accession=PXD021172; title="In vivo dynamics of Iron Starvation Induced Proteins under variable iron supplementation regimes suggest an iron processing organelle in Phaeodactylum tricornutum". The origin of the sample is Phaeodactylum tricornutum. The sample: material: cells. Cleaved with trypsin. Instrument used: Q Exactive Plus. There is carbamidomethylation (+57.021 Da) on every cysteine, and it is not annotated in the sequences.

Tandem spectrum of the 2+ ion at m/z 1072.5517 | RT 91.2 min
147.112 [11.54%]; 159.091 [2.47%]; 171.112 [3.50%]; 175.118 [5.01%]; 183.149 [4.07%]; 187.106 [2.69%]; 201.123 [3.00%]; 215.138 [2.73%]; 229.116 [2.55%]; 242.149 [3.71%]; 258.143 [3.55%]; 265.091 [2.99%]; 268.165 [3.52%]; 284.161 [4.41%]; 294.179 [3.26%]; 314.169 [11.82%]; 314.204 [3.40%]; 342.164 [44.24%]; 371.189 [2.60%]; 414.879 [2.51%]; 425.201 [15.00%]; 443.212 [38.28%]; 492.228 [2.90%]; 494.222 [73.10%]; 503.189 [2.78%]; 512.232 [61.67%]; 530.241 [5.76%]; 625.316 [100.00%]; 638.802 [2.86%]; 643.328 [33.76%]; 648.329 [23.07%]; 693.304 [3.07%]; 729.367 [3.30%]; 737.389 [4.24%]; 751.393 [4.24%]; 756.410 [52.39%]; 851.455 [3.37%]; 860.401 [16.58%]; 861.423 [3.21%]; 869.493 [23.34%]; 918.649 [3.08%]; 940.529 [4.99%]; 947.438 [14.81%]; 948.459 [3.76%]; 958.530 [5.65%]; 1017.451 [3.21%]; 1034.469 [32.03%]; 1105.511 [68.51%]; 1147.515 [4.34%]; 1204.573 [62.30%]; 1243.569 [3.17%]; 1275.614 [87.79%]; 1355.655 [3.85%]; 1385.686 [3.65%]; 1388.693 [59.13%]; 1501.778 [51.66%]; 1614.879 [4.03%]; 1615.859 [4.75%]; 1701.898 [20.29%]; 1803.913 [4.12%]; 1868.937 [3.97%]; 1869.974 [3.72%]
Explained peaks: y1 147.112; int. AV 171.112; int. SI 201.123; int. LT 215.138; int. DL 229.116; int. AVA 242.149; y2-H2O 258.143; a3 314.169; int. SIL 314.204; b3 342.164; b4-H2O 425.201; b4 443.212; y4 492.228; b5-H2O 512.232; b5 530.241; b6-H2O 625.316; b6 643.328; y5 648.329; y14^2 751.393; b7 756.410; y16^2 851.455; y7 860.401; b8 869.493; b9 940.529; y8 947.438; y9-NH3 1017.451; y9 1034.469; y10 1105.511; y11 1204.573; y12 1275.614; y13 1388.693; y14 1501.778; y16 1701.898; b18 1868.937
Possible identities:
* [Acetyl]-ADLTSILLAVASSPDRSEEK (high, 90%)
PTMs: acetylation on the N-terminus
Molecular formula: C91H154N24O35
Error: -5.6 ppm
Intensity explained: 84%
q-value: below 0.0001
Protein: Importin N-terminal domain-containing protein (PHATRDRAFT_29967, B7G8T5)
Protein positions: 2-21